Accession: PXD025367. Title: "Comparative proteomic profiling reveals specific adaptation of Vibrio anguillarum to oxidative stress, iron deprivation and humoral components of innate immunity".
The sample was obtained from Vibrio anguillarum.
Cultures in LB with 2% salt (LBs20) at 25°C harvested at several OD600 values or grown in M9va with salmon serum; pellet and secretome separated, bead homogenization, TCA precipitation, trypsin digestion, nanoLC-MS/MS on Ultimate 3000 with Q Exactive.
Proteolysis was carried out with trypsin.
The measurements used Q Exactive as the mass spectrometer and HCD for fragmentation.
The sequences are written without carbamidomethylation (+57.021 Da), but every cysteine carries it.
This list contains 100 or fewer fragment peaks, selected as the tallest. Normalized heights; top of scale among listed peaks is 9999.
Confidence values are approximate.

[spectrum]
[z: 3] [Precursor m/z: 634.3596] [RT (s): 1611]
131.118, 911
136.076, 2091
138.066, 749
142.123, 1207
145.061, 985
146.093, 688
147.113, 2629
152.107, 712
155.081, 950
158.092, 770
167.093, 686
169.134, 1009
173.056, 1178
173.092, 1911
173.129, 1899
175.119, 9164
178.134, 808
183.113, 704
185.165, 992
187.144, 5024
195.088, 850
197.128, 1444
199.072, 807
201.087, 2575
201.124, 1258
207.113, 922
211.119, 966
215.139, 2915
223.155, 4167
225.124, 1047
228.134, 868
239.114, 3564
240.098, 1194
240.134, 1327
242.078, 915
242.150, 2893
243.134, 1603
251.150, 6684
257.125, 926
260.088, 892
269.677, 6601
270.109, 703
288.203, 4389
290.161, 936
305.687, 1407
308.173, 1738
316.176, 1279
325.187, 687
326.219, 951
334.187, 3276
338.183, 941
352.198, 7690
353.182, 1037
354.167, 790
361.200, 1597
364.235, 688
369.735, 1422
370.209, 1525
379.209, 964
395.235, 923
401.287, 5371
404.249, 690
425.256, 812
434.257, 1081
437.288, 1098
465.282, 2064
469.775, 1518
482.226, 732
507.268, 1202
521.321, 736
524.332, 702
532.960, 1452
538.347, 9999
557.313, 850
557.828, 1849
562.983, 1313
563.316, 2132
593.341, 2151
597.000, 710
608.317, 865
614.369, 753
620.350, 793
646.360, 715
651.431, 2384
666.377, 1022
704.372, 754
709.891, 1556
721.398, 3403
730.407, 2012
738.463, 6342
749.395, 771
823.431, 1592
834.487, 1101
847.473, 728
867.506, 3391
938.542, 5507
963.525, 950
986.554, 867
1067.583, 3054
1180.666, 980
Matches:
1) LTHLQQLEAESIHILR, very high, 99%
PTMs: none; Molecular formula: C84H141N25O25; Theoretical neutral mass: 1900.0530 Da; Mass error: +2.1 ppm; Explained intensity: 73%; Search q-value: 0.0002
Explained peaks: 538.347: y4; 175.119: y1; 352.198: b3; 251.150: int HL; 269.677: y4^2; 738.463: y6; 938.542: y8; 401.287: y3; 187.144: a2; 288.203: y2; 223.155: int HL-CO; 239.114: int TH; 721.398: b6; 867.506: y7; 334.187: b3-H2O; 1067.583: y9; 215.139: b2; 242.150: int LQ; 201.087: int EA; 651.431: y5; 593.341: b5; 563.316: y14^3 M+1; 465.282: b4; 173.092: int EA-CO; 173.129: int SI-CO; 243.134: int LE; 361.200: b6^2; 709.891: y12-H2O^2; 370.209: int LQQ; 469.775: y8^2; 197.128: b2-H2O; 369.735: y6^2; 562.983: y14^3; 201.124: int SI; 507.268: int HLQQ; 834.487: b7; 437.288: a4; 434.257: y7^2; 225.124: int LE-H2O; 1180.666: y10; 211.119: int TH-CO; 379.209: int HLQ; 326.219: y5^2; 963.525: b8; 338.183: int SIH; 257.125: int QQ; 158.092: y1-NH3; 704.372: b6-NH3; 521.321: y4-NH3; 646.360: y11-NH3^2; 183.113: int SI-H2O; 364.235: int IHI